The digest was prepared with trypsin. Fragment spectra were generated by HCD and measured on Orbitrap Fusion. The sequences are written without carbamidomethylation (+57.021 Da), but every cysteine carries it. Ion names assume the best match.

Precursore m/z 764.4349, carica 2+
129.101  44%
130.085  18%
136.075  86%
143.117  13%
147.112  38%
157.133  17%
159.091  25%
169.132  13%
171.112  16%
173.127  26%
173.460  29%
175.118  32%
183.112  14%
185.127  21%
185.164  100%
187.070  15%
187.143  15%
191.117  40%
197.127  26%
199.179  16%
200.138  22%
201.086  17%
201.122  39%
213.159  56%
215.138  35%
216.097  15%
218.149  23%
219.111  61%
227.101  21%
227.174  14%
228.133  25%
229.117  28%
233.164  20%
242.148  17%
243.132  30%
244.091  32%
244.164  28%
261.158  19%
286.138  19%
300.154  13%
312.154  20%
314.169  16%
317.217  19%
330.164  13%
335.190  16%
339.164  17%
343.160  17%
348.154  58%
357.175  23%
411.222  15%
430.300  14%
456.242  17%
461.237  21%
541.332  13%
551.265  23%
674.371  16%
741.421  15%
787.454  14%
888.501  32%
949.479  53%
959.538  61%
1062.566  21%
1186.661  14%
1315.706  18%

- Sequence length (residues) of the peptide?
  Residue count: 14.

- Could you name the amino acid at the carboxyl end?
  K = lysine.

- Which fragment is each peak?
  m/z 147.112: y(1)+
m/z 218.149: y(2)+
m/z 317.217: y(3)+
m/z 430.300: y(4)+
m/z 674.371: y(6)+
m/z 787.454: y(7)+
m/z 888.501: y(8)+
m/z 959.538: y(9)+
m/z 1186.661: y(11)+
m/z 1315.706: y(12)+
m/z 213.159: b(2)+
m/z 456.242: b(4)+
m/z 129.101: y(1)-H2O+
m/z 130.085: y(1)-NH3+
m/z 200.138: y(2)-H2O+
m/z 201.122: y(2)-NH3+
m/z 185.164: a(2)+
m/z 339.164: ENL-H2O internal
m/z 343.160: VEN internal
m/z 357.175: ENL internal

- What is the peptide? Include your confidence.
  LVENLATLEDIVAK [99%]

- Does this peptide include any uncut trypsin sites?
  None.